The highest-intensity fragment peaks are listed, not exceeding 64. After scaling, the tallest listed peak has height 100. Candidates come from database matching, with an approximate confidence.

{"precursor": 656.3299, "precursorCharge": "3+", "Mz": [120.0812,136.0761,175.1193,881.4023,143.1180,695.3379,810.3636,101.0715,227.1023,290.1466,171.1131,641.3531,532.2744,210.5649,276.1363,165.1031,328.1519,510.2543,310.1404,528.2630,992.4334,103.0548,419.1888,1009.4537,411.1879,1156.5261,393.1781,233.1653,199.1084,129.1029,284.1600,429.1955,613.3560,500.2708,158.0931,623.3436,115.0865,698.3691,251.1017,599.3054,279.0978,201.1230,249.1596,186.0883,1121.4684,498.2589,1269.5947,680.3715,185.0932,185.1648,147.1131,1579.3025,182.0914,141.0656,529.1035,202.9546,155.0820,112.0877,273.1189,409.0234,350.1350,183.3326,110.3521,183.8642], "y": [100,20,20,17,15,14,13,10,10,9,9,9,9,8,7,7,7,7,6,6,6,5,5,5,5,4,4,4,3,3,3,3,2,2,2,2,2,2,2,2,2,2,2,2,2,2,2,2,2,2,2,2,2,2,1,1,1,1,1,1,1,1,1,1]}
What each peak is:
101.0715: imm. Q
112.0877: imm. R-NH3
120.0812: imm. F
136.0761: imm. Y
143.1180: a2
158.0931: y1-NH3
171.1131: b2
175.1193: y1
199.1084: internal PE-CO
201.1230: internal TV
227.1023: internal PE
251.1017: internal DY-CO
273.1189: y2-NH3
276.1363: internal FQ
279.0978: internal DY
290.1466: y2
310.1404: internal PET-H2O
328.1519: internal PET
350.1350: internal ADY
419.1888: y3
429.1955: internal PETT
498.2589: b5
532.2744: y4
599.3054: b6
641.3531: internal PETTVL
695.3379: y5
698.3691: b7
810.3636: y6
881.4023: y7
992.4334: y8-NH3
1009.4537: y8
1156.5261: y9
Sequences that fit:
1. VAPETTVLFQADYLEDR, very strong
PTMs: none
Calculated mass: 1965.9684 Da
Error: -0.3 ppm
Backbone bonds with an ion: 13 of 16
Observed mass: 1965.968 Da

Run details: The sample comes from Cupriavidus necator H16. Recorded for this sample: strain: Re2058/pCB113 (derived from H16); material: promoter pull-down eluate from crude protein extract; medium: mineral salts medium with canola oil and urea; treatment: promoter DNA pull-down. Digestion of the proteins employed trypsin. The experiment used Q Exactive HF as its mass spectrometer. Note that fragments of known charge are reported as if singly charged.